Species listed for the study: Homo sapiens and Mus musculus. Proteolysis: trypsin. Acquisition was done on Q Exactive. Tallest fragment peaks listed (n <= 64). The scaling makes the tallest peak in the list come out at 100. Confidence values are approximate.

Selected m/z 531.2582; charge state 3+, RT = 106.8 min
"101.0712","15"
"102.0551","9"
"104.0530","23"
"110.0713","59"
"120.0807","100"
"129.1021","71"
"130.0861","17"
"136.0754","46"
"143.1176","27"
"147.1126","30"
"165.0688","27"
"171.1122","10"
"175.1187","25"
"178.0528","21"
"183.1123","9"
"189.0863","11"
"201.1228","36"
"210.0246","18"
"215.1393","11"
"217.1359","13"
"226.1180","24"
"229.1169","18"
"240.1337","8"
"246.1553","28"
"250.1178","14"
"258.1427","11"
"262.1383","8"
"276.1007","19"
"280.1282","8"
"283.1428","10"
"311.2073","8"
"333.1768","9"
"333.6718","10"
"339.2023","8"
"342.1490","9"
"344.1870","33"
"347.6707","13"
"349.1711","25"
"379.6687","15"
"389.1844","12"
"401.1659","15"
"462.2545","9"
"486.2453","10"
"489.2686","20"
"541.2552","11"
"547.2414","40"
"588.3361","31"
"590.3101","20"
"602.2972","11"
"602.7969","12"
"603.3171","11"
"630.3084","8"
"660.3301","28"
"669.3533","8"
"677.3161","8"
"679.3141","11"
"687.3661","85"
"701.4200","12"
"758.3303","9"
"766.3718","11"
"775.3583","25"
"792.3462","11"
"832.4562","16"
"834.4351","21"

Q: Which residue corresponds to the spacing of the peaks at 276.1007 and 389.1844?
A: Observed difference: 113.0837. Matching residue: leucine or isoleucine (L/I). Residue mass: 113.0841.

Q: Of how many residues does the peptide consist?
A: It has 14 residues.

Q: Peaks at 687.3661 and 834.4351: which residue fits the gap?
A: Observed difference: 147.0690. Matching residue: phenylalanine (F). Residue mass: 147.0684.

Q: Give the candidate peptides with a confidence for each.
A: M[+15.9949]QIMTHFPGAISDK
Assignment confidence: very strong, 99%

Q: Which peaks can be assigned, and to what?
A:
| m/z | ion |
|---|---|
| 120.0807 | imm. F |
| 687.3661 | y_7 |
| 129.1021 | y_1-H2O |
| 110.0713 | imm. H |
| 201.1228 | internal IS |
| 344.1870 | y_7++ |
| 147.1126 | y_1 |
| 349.1711 | y_3 |
| 226.1180 | internal PGA |
| 104.0530 | imm. M |
| 834.4351 | y_8 |
| 590.3101 | y_6 |
| 276.1007 | b_2 |
| 130.0861 | y_1-NH3 |
| 101.0712 | imm. Q |
| 379.6687 | b_6++ |
| 389.1844 | b_3 |
| 602.7969 | y_11++ isotope |
| 258.1427 | y_5-H2O++ |
| 602.2972 | y_11++ |
| 486.2453 | y_9++ |
| 758.3303 | b_6 |
| 183.1123 | internal IS-H2O |
| 462.2545 | y_4 |
| 339.2023 | internal PGAI |
| 262.1383 | y_2 |
| 669.3533 | y_7-H2O |

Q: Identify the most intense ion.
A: At m/z 120.0807: imm. F, corresponding to the immonium ion of phenylalanine.

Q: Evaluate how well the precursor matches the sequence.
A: The mass error is -0.4 ppm, as the calculated m/z is 531.2584.

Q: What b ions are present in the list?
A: b2, b3 and b6.